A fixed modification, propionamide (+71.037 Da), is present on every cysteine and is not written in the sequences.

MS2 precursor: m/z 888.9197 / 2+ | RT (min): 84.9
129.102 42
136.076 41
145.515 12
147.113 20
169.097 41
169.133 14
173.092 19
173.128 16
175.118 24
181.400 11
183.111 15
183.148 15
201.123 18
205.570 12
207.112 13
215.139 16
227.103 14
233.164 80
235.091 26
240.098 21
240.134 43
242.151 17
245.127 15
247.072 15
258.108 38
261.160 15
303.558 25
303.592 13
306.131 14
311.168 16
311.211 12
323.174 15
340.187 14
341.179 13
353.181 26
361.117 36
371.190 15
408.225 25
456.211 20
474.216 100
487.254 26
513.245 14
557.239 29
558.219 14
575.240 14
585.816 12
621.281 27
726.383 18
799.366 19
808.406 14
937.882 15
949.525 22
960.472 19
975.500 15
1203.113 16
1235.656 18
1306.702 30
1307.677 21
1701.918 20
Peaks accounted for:
235.091  y2 +TD
306.131  y3 +A
474.216  y5 +PA
621.281  y6 +F
960.472  y9 +PEI
247.072  b2 +DM
361.117  b3 +N
575.240  b5 +LT
456.211  y5-H2O
557.239  b5-H2O
558.219  b5-NH3
799.366  b7-H2O
240.134  int PAA
340.187  int LEP
341.179  int PAAT
487.254  int PEIF
Suggested sequence: DMNLTLEPEIFPAATD
Chance of being right: 99%
Precursor error: -2.2 ppm | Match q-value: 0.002 | Organism: Bos taurus | Precursor neutral mass: 1775.825 Da | Peptide ends: one end was not made by the enzyme | Residues whose order the peaks leave open: D1-M2, L4-T5, L6-E7, P8-I10, P12-A13, T15-D16

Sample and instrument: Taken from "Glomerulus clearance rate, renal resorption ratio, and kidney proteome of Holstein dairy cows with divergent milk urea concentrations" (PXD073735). The specimen is from Bos taurus. The sample: strain: German Holstein; material: kidney cortex and medulla; medium: total mixed ration, 15% crude protein. The proteins underwent trypsin digestion. Spectrometer: Q Exactive HF.